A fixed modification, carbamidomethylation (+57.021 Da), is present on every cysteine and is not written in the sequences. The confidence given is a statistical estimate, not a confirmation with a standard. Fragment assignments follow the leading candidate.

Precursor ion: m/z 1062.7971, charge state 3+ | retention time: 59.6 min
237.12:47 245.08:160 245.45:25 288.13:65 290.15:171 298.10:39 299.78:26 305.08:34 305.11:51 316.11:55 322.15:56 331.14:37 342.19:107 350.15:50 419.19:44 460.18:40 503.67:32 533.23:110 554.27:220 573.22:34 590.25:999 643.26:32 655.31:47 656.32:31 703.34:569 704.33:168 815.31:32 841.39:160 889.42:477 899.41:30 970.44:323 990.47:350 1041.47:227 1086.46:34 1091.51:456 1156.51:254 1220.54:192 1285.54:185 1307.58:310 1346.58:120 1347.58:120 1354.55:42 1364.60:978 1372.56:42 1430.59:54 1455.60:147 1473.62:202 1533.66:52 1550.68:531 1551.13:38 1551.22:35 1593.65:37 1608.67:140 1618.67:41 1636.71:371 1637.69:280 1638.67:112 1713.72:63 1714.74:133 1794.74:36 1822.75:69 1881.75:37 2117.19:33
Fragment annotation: 290.15 is y2; 419.19 is y3; 533.23 is y4; 590.25 is y5; 703.34 is y6; 889.42 is y7; 990.47 is y8; 1091.51 is y9; 1220.54 is y10; 1307.58 is y11; 1364.60 is y12; 1550.68 is y13; 1713.72 is y14; 342.19 is b4; 554.27 is b6; 655.31 is b7; 841.39 is b8; 970.44 is b9; 1041.47 is b10; 1156.51 is b11; 1285.54 is b12; 643.26 is b12^2; 1372.56 is b13; 1473.62 is b14; 1636.71 is b15; 1822.75 is b16; 573.22 is y5-17; 1346.58 is y12-18; 1347.58 is y12-17; 1533.66 is y13-17; 1354.55 is b13-18; 1455.60 is b14-18; 1618.67 is b15-18; 245.08 is int DE; 288.13 is int TW; 298.10 is int EAD-18; 316.11 is int EAD; 331.14 is int WGS
Interpretation: AGGRPDTWEADESTYWGSETTWLGNEDR, probability 99%
Mods: none
Error: +3.0 ppm
Intensity explained: 84%
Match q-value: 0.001
Protein: Catalase-peroxidase (katG, A0A8S8ZXI8)
Location: 167-194
Protein's organism: Sordaria macrospora
Observed mass: 3185.369 Da
Specificity: one end was not made by the enzyme
Residues whose order the peaks leave open: A1-R4, P5-D6, D27-R28

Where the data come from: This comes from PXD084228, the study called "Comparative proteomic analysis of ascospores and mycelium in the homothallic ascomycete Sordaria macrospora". Sample species: Sordaria macrospora. Recorded for this sample: genotype: wild type; medium: SWG medium. Proteins were proteolysed with trypsin. Measured on Q Exactive HF (HCD).